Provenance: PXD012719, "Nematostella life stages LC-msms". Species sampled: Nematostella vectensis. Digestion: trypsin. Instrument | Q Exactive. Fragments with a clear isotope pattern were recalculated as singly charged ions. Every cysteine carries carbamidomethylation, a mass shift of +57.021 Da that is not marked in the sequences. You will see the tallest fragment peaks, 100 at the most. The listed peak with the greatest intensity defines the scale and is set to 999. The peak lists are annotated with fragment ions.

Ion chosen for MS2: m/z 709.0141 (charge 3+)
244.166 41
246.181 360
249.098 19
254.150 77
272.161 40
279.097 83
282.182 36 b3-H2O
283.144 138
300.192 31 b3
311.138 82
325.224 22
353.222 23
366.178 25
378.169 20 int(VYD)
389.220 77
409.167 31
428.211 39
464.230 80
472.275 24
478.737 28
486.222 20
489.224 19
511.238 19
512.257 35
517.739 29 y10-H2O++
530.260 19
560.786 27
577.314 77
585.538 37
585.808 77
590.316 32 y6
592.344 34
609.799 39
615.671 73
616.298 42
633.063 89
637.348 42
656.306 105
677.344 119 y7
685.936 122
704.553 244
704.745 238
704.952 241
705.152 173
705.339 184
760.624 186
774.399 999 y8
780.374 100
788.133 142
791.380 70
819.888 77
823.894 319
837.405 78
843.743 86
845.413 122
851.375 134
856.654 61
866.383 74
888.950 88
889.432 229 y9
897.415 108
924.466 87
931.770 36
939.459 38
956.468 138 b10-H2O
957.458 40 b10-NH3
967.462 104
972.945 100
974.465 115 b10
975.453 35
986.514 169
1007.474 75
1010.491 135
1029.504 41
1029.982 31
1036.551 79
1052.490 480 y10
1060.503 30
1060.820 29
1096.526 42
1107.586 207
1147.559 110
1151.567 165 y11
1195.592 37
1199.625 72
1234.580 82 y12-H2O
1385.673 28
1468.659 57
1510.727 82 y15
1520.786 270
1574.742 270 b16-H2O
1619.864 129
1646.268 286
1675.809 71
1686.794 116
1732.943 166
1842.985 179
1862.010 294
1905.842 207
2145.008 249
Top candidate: VVTLSDSNGTVYDPSGIDSAK
Reliability: good
Mods: none
Chemical formula: C90H145N23O36
Error: -0.8 ppm
Intensity explained: 26%
Backbone bonds with an ion: 8 of 20
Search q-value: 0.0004
Source protein: Glutamate dehydrogenase (NEMVEDRAFT_v1g169502, A7SE06)
Observed mass: 2124.020 Da
Order taken from the database: V1-T3, L4-D6, S7-T10, G16-K21